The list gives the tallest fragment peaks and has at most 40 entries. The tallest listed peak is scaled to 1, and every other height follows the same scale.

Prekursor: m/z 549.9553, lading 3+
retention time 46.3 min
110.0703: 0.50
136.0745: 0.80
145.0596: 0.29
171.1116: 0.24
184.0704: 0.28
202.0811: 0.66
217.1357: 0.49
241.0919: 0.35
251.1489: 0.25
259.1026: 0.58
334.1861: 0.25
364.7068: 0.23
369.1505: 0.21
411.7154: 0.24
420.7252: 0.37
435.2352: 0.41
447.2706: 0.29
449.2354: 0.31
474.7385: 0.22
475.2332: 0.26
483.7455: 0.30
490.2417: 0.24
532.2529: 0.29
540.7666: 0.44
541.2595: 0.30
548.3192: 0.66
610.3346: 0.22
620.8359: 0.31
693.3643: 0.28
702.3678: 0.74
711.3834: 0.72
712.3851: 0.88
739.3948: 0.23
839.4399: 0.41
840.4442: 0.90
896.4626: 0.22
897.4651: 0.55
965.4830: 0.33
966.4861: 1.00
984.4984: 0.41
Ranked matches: {"MIYTSGIIHDVDRK": "uncertain, 60%"}
Neutral mass: 1646.844 Da
Fragment assignments:
110.0703 → imm H
136.0745 → imm Y
217.1357 → a2
620.8359 → y11++
693.3643 → y12-H2O++
702.3678 → y12++

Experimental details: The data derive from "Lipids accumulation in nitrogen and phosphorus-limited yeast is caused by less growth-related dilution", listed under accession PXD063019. The study's record names Yarrowia lipolytica and Rhodotorula toruloides. The digestion used trypsin. Acquired with HCD fragmentation.